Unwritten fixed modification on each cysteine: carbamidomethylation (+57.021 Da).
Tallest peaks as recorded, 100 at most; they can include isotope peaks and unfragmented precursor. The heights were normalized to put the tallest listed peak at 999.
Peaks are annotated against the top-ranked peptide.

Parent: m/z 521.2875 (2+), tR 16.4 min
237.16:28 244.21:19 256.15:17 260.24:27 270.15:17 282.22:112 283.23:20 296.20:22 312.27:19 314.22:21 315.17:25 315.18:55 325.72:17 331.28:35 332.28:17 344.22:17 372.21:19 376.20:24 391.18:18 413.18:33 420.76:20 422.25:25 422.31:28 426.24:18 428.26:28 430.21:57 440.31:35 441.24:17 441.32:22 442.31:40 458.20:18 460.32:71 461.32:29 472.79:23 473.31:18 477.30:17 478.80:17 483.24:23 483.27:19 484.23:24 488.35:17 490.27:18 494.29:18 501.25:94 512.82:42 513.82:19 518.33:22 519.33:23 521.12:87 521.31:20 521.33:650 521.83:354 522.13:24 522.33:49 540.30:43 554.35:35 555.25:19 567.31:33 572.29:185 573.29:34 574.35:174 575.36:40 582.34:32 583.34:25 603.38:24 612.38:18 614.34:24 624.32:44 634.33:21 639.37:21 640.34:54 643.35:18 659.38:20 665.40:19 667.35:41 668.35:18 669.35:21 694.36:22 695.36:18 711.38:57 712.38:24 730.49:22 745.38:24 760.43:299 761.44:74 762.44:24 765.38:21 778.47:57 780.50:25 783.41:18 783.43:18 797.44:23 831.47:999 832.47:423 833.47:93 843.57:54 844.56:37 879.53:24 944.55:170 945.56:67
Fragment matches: 260.24 = y2 +LK, 331.28 = y3 +A, 460.32 = y4 +E, 574.35 = y5 +N, 760.43 = y6 +W, 831.47 = y7 +A, 944.55 = y8 +I, 282.22 = b3 +PIA, 582.34 = b5 +WN, 711.38 = b6 +E, 314.22 = y3-17, 442.31 = y4-18, 694.36 = b6-17, 765.38 = b7-17, 461.32 = y4+i, 575.36 = y5+i, 712.38 = b6+i, 761.44 = y6+i, 832.47 = y7+i, 945.56 = y8+i
Ranked matches:
1. PIAWNEALK (near certain)
Mods: none | Molecular formula: C49H76N12O13 | Error: -4.8 ppm | Cleavages seen: 7 of 8 | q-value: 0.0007 | Neutral mass: 1040.560 Da

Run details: Organism(s): Saccharomyces cerevisiae. The sample: strain: BY4741; material: isolated vacuoles; genotype: vps35 deletion; time: stationary phase. The protease used was trypsin. Fragment masses are of low resolution, good to about 0.5 m/z.